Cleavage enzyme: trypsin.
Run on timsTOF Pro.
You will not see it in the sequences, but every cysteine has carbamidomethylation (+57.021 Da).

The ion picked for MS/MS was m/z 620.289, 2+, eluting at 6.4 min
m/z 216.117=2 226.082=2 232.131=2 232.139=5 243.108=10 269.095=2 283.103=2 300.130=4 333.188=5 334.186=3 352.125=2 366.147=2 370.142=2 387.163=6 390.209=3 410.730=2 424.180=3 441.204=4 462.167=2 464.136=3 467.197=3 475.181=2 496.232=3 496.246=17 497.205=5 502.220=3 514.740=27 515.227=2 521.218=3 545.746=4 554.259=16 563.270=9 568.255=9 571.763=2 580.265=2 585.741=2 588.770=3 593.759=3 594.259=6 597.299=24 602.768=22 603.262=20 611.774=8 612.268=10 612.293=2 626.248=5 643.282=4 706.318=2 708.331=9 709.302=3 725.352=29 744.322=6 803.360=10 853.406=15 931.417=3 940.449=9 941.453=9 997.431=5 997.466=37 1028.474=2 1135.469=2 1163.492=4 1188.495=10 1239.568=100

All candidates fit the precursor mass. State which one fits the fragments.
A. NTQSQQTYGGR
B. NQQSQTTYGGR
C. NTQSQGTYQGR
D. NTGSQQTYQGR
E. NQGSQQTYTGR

Option E: NQGSQQTYTGR. Count of matched b and y ions: 2 for A, 4 for B, 2 for C, 2 for D and 15 for E.

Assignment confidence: 99%
Matched peaks:
y2+: 232.139
y3+: 333.188
y4+: 496.246
y5+: 597.299
y6+: 725.352
y7+: 853.406
y8+: 940.449
y9+: 997.466
y10++: 563.270
b2+: 243.108
b3+: 300.130
b4+: 387.163
b5+: 515.227
b6+: 643.282
b7+: 744.322
y5-NH3+: 580.265
y6-NH3+: 708.331
y10-H2O++: 554.259
b2-NH3+: 226.082
b3-NH3+: 283.103
b4-NH3+: 370.142
b5-H2O+: 497.205
b6-NH3+: 626.248
parent-NH3++: 611.774
parent+: 1239.568
y8+ iso1: 941.453